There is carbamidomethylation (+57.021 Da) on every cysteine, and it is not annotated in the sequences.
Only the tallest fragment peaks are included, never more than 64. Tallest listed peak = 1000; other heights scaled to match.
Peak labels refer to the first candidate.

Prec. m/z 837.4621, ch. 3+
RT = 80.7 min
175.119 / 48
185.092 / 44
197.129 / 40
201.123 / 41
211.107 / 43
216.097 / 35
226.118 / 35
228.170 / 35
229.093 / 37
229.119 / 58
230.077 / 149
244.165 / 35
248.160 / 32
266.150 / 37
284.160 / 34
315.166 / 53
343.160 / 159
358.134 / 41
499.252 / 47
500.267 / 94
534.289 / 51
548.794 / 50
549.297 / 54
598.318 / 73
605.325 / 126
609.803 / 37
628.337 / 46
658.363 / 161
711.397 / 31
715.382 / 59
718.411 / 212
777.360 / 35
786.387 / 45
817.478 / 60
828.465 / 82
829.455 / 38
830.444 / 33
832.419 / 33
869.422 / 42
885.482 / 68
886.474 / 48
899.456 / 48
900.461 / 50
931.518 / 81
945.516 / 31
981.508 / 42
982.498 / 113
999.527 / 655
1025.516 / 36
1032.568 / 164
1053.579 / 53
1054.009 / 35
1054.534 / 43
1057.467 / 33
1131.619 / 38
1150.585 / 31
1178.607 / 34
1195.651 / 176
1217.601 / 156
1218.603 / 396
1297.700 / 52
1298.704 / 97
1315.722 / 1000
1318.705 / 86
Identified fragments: 248.16: y2 +TK, 534.29: y5 +NTA, 605.33: y6 +A, 718.41: y7 +I, 817.48: y8 +V, 931.52: y9 +N, 1032.57: y10 +T, 1315.72: y13 +PSV, 658.36: y13++, 228.17: b2 +VK, 715.38: b6, 828.47: b7 +L, 885.48: b8 +G, 999.53: b9 +N, 500.27: b9++, 548.79: b10++ +P, 1195.65: b11 +V, 1297.70: y13-H2O, 1298.70: y13-NH3, 982.50: b9-NH3, 185.09: internal PS, 197.13: internal PV, 201.12: internal VT, 216.10: internal TN, 229.12: internal DL, 266.15: internal VPS-H2O, 284.16: internal VPS, 315.17: internal VTN, 499.25: internal PSVTN, 598.32: internal PSVTNV, 549.30: b10++ M+1
Call: VKVCDLLGNPVPSVTNVIANTATK
Est. probability: 0.99
Lower-ranked matches: none in contention
Mods: only the fixed ones
Formula: C109H188N30O35S
Error: +2.8 ppm
Share of listed intensity explained: 65%
Bonds covered: 14 of 23
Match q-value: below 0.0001
Taxon: Nasonia vitripennis
Order not fixed by the main ion series: V1-K2, V3-L6, P12-V14, N20-A22, T23-K24

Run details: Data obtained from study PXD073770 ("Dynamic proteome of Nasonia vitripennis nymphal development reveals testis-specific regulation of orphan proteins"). Derived from Nasonia vitripennis. Digest: trypsin. Data acquired on Q Exactive HF.